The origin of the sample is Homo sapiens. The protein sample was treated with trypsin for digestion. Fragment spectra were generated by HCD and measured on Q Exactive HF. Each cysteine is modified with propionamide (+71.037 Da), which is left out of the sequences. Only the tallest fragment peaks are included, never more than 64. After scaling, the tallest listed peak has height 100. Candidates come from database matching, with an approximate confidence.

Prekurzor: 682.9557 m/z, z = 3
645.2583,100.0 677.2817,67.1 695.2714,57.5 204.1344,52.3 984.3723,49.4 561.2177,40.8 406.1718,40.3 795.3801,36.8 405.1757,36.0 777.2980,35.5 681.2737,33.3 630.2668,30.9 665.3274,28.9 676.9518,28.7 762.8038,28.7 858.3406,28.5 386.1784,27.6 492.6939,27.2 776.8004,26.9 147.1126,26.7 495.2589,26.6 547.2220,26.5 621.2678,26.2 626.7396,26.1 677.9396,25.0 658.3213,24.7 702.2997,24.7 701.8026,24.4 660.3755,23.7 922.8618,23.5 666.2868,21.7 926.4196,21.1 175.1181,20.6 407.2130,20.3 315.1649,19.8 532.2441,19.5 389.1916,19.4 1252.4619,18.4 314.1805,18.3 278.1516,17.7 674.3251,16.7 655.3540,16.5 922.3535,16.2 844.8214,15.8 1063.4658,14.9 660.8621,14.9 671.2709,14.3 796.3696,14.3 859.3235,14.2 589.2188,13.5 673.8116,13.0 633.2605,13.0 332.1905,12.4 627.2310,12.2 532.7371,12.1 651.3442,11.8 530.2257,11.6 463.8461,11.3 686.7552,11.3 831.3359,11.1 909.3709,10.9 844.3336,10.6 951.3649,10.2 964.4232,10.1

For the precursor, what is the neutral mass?
Neutral mass = 3 × (m/z − 1.00728) = 2045.845 Da.

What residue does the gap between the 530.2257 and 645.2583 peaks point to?
The residue mass of aspartate (D) is 115.0269, which matches the gap of 115.0326.

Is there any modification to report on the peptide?
No, there is none to report.

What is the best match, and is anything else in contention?
RNDSGDHSDHMHYYQGK (high, 99%)

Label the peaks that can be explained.
y1 (147.1126) | y2 (204.1344) | y3-H2O (314.1805) | y3-NH3 (315.1649) | y3 (332.1905) | b3 (386.1784) | b9++ (492.6939) | y4 (495.2589) | b5 (530.2257) | y8++ (532.2441) | b10++ (561.2177) | b11++ (626.7396) | y10++ (633.2605) | b6 (645.2583) | y5 (658.3213) | p-H2O+++ (676.9518) | p-NH3+++ (677.2817) | b12-NH3++ (686.7552) | b12++ (695.2714) | y11++ (701.8026) | y11++ 13C (702.2997) | b13++ (776.8004) | b13++ 13C (777.2980) | y6 (795.3801) | y14++ (831.3359) | b14++ (858.3406) | b15++ (922.3535) | b15++ 13C (922.8618) | y7 (926.4196) | b9 (984.3723) | y8 (1063.4658) | b11 (1252.4619)

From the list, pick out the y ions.
y1, y2, y3, y4, y5, y6, y7, y8, y10, y11 and y14.

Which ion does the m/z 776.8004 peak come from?
m/z 776.8004 = b13++; the first 13 residues (RNDSGDHSDHMHY), charge 2+.

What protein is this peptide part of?
RNA-binding protein 6 (RBM6, P78332), residues 743 to 759.

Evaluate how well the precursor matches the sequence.
The computed m/z is 682.9539; the error is therefore +2.7 ppm.